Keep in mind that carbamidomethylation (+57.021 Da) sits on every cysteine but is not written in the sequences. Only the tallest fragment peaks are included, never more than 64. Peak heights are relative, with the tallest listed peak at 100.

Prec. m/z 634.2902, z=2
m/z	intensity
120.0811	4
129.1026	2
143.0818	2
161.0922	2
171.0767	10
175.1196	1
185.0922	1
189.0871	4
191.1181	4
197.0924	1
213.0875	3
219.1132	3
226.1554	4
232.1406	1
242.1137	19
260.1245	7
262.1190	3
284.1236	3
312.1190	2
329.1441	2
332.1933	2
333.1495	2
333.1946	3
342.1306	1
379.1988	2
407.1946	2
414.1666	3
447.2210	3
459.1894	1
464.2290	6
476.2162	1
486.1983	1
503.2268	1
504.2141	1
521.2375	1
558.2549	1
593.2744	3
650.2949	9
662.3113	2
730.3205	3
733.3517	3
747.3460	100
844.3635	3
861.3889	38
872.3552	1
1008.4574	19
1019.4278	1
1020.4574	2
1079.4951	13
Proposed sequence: STAFNPGEMTGR, 99%
Mods: none | Calculated monoisotopic mass: 1266.5663 Da | Intensity explained: 85% | Bonds covered: 9 of 11 | Observed mass: 1266.566 Da
Labelled peaks:
120.0811	4	immonium F
129.1026	2	unassigned
143.0818	2	unassigned
161.0922	2	a2
171.0767	10	b2-H2O
175.1196	1	y1
185.0922	1	unassigned
189.0871	4	b2
191.1181	4	internal AF-CO
197.0924	1	unassigned
213.0875	3	unassigned
219.1132	3	internal AF
226.1554	4	unassigned
232.1406	1	y2
242.1137	19	b3-H2O
260.1245	7	b3
262.1190	3	internal FN
284.1236	3	internal PGE
312.1190	2	unassigned
329.1441	2	unassigned
332.1933	2	unassigned
333.1495	2	unassigned
333.1946	3	unassigned
342.1306	1	unassigned
379.1988	2	a4
407.1946	2	b4
414.1666	3	unassigned
447.2210	3	unassigned
459.1894	1	unassigned
464.2290	6	y4
476.2162	1	unassigned
486.1983	1	unassigned
503.2268	1	b5-H2O
504.2141	1	b5-NH3
521.2375	1	b5
558.2549	1	unassigned
593.2744	3	y5
650.2949	9	y6
662.3113	2	unassigned
730.3205	3	y7-NH3
733.3517	3	unassigned
747.3460	100	y7
844.3635	3	y8-NH3
861.3889	38	y8
872.3552	1	unassigned
1008.4574	19	y9
1019.4278	1	unassigned
1020.4574	2	unassigned
1079.4951	13	y10

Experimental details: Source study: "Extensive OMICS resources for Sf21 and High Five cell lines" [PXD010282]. The study's record names Spodoptera frugiperda and Trichoplusia ni. Recorded for this sample: strain: High Five; material: cells; extract: tryptic peptides, high pH reversed-phase prefractionated; method: MaxQuant Andromeda peak list, HCD FTMS. The digestion used trypsin. Multiply charged fragments may be listed at their singly charged m/z, since the data were charge-deconvoluted.